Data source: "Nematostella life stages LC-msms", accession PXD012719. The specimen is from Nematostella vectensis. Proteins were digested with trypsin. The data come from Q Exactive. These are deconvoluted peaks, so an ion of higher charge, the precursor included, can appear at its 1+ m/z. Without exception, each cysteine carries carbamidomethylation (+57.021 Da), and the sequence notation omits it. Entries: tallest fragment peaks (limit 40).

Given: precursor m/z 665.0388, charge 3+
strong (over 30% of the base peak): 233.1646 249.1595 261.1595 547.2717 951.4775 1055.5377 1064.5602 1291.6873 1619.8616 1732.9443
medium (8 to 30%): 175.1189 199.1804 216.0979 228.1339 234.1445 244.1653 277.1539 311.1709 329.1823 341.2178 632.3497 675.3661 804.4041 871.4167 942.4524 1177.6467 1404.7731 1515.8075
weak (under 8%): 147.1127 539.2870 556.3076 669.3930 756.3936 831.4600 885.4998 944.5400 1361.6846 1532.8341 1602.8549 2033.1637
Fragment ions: y1 147.1127, y2 234.1445, y5 547.2717, y6 675.3661, y7 804.4041, y8 951.4775, y9 1064.5602, y10 1177.6467, y11 1291.6873, y12 1404.7731, y13 1532.8341, y14 1619.8616, y15 1732.9443, b2 261.1595, y6-H2O^2 329.1823, y13-NH3 1515.8075, a2 233.1646, int. SQ 216.0979, int. LN 228.1339, int. LNL 341.2178
Sequences that fit:
#1 FLLSQLNLLFEKPSESK - 99%
Elemental formula: C93H149N21O27
Precursor error: +0.7 ppm
Intensity explained: 71%
Backbone bonds with an ion: 13 of 16
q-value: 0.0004
Neutral mass: 1992.095 Da
Order not fixed by the main ion series: F1-L2, P13-E15